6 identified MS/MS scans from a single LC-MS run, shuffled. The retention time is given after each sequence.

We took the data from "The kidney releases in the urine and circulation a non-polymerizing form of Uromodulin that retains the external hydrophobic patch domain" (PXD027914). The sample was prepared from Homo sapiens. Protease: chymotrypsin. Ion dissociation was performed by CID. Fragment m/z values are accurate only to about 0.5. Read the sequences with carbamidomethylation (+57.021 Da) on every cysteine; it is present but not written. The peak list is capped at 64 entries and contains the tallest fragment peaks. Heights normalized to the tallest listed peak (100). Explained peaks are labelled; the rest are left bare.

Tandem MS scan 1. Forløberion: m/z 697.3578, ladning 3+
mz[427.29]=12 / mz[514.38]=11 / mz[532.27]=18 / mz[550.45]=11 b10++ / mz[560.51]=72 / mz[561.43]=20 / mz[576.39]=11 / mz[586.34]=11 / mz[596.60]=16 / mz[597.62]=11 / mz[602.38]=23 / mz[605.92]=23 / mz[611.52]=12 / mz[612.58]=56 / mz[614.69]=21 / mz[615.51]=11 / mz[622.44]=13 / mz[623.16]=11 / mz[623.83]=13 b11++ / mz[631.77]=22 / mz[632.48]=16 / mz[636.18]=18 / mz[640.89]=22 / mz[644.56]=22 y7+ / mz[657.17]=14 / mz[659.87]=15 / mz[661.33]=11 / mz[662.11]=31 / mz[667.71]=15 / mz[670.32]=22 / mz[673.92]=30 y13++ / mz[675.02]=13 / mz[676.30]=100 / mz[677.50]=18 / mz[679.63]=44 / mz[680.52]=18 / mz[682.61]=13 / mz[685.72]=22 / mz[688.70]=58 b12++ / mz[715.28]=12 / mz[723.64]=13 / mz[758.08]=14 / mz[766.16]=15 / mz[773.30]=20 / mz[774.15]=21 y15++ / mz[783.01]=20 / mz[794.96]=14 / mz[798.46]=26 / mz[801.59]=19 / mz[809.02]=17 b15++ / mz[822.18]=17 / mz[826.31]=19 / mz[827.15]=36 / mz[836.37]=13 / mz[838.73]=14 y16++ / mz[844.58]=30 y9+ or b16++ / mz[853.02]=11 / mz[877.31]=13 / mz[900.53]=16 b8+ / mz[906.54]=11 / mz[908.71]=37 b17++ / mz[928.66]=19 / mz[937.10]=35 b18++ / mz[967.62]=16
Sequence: LGDEETVRKAM[+15.9949]EAVAAQGKA, 99%
tR = 48.9 min

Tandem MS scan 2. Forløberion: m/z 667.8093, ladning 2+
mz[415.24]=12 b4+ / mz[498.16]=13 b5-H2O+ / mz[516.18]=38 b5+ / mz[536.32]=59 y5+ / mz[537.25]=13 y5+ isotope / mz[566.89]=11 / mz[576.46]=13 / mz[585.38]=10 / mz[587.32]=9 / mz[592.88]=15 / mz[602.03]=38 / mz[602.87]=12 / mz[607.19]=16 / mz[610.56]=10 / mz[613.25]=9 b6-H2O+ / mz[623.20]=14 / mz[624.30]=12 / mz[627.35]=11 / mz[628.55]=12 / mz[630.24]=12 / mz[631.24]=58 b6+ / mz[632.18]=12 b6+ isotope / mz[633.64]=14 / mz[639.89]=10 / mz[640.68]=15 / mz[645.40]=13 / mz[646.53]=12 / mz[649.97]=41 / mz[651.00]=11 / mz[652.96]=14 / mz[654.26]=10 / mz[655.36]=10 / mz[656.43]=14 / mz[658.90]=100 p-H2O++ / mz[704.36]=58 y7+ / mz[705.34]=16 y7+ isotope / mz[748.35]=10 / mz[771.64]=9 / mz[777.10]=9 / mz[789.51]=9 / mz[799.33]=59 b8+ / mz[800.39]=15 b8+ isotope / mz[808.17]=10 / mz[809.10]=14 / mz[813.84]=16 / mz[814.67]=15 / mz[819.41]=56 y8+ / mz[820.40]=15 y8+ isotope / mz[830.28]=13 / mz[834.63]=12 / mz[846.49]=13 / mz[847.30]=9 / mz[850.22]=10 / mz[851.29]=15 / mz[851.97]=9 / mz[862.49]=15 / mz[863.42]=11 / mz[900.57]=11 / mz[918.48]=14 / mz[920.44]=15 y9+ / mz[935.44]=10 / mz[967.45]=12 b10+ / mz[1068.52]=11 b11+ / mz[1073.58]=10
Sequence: ADDLTDPAPATTF, 99%
tR = 81.8 min

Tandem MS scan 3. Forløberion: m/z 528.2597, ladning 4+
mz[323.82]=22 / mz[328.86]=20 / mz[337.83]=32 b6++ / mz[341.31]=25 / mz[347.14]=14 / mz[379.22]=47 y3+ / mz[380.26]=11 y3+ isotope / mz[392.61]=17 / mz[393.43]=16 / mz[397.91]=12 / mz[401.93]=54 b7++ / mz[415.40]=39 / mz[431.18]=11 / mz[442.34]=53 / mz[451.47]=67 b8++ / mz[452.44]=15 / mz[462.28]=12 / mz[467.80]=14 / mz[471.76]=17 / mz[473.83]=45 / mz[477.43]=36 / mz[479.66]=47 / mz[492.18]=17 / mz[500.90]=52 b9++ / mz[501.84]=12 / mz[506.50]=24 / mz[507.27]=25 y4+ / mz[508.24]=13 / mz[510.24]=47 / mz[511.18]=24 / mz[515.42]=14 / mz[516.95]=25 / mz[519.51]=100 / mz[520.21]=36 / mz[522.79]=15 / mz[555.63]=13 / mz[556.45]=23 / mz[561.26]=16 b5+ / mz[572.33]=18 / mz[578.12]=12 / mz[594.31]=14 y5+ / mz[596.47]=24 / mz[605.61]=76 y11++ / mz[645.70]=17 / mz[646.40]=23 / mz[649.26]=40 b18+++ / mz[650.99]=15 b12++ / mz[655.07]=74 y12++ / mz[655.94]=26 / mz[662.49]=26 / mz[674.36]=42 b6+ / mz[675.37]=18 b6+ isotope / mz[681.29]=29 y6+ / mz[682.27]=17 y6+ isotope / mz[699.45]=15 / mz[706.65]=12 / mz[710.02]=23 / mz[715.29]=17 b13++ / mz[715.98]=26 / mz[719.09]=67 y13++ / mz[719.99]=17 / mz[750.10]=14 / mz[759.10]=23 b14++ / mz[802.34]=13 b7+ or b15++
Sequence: TRDSTIQVVENGESSQGRF, 99%
tR = 45.1 min

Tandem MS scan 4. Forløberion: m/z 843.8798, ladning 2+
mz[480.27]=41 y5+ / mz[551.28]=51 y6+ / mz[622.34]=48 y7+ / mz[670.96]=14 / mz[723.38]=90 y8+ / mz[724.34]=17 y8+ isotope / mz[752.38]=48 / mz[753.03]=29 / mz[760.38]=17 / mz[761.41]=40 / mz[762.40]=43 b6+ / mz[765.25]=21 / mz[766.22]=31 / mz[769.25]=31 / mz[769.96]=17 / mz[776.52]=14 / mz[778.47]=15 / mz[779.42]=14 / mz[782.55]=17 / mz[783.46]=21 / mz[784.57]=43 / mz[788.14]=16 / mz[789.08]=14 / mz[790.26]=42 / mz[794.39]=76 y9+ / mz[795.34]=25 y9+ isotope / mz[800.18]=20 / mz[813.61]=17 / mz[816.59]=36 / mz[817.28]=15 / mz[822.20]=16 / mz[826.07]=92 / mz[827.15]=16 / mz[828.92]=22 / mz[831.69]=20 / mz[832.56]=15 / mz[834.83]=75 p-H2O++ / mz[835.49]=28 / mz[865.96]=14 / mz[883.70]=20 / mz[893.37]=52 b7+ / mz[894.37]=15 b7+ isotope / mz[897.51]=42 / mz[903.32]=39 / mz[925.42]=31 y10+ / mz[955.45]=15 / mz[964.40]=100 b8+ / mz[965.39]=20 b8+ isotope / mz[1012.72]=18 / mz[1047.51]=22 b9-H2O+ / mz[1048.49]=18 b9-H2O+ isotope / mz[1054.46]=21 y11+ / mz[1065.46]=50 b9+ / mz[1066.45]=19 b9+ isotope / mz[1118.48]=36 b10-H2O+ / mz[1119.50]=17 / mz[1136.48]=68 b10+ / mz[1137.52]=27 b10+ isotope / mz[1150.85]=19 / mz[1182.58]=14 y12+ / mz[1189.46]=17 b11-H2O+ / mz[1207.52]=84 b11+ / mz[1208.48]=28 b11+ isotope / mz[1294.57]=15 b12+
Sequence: LDFEQEMATAASSSSL, 99%
tR = 128.5 min

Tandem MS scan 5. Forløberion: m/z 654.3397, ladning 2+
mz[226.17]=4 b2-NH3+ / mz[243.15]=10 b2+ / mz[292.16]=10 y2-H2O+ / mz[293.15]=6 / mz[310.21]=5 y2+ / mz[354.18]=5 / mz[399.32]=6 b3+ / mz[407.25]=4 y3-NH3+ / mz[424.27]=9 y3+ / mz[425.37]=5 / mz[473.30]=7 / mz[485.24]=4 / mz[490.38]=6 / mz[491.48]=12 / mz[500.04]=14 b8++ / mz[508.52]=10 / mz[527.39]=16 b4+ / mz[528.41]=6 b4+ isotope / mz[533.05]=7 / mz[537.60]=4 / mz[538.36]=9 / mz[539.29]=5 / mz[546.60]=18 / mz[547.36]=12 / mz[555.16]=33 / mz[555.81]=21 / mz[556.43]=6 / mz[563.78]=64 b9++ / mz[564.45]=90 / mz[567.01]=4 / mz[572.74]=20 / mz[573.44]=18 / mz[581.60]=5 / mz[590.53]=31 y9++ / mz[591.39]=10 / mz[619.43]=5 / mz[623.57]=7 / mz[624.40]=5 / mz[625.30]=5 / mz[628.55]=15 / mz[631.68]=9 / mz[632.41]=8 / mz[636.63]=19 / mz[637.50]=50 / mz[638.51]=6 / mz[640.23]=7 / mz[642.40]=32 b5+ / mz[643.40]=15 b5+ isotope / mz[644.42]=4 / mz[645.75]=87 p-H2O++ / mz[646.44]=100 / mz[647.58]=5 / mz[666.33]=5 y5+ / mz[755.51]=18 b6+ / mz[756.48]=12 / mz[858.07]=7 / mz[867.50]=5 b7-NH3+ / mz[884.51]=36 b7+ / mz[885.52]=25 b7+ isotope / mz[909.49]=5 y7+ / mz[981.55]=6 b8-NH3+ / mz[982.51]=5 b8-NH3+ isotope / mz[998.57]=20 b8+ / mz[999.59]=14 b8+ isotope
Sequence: KNRKDIENQY, 99%
tR = 16.5 min

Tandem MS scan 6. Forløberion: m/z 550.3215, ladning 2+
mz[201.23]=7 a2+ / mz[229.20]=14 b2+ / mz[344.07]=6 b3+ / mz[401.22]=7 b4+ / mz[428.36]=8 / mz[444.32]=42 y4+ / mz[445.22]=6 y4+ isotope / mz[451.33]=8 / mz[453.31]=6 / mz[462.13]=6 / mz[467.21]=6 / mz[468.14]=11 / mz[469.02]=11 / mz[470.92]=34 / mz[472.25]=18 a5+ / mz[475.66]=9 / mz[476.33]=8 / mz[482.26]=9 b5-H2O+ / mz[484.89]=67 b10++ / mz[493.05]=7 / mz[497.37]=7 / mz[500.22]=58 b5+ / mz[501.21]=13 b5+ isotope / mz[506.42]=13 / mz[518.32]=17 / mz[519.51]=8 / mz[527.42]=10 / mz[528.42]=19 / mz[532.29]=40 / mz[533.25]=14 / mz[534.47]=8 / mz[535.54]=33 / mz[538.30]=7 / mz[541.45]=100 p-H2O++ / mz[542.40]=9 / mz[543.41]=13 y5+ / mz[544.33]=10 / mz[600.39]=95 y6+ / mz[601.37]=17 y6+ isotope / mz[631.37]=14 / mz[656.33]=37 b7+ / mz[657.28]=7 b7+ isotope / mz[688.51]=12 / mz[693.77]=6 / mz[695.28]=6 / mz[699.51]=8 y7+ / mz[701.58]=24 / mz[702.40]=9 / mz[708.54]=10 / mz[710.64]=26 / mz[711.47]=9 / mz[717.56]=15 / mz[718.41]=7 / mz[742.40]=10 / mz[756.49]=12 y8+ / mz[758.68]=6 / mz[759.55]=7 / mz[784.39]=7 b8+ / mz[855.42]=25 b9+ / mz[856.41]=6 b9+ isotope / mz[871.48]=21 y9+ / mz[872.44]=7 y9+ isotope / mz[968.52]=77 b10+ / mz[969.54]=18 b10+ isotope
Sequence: DLDGVGVKALL, 99%
tR = 98.2 min